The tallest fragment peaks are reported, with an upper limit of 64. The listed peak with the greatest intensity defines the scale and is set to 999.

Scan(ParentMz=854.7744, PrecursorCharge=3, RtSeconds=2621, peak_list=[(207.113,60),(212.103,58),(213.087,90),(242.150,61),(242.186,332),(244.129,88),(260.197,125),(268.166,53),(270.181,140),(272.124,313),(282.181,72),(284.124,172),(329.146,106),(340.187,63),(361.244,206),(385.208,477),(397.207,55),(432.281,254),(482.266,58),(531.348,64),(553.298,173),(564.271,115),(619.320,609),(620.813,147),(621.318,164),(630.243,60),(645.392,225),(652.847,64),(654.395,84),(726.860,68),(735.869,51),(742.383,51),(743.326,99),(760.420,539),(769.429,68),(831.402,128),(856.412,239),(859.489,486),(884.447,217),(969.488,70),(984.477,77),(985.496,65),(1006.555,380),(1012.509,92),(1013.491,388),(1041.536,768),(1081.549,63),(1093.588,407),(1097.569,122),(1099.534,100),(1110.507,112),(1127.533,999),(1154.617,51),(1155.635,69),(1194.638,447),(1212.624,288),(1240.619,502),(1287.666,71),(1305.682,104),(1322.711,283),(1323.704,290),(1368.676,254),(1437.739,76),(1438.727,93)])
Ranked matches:
1) DGVLLRDDENLQTSFVDNVATLK	near certain
PTMs: none
Chemical formula: C110H180N30O40
Theoretical neutral mass: 2561.2973 Da
Error: +1.6 ppm
Share of listed intensity explained: 65%
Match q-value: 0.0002
Fragment annotation: {"1127.533": "b10", "760.420": "y7", "1240.619": "b11", "859.489": "y8", "385.208": "b4", "1194.638": "y11", "1093.588": "y10", "1013.491": "b9", "1006.555": "y9", "242.186": "y2-H2O", "272.124": "b3", "1212.624": "a11", "1368.676": "b12", "432.281": "y4", "645.392": "y6", "884.447": "b8", "361.244": "y3", "621.318": "b11++ iso1", "620.813": "b11++", "270.181": "int GVL", "260.197": "y2", "564.271": "b10++", "1110.507": "b10-NH3", "329.146": "int VDN", "1099.534": "a10", "244.129": "a3", "654.395": "b6", "985.496": "a9", "652.847": "y12-H2O++", "531.348": "y5", "242.150": "int LQ"}

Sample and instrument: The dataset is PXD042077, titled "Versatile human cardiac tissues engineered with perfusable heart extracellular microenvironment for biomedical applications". Organism(s): Sus scrofa domesticus. Experimental condition: material: decellularized heart extracellular matrix hydrogel. Digest: trypsin. Peptides were fragmented with HCD and the spectra were recorded on Q Exactive HF.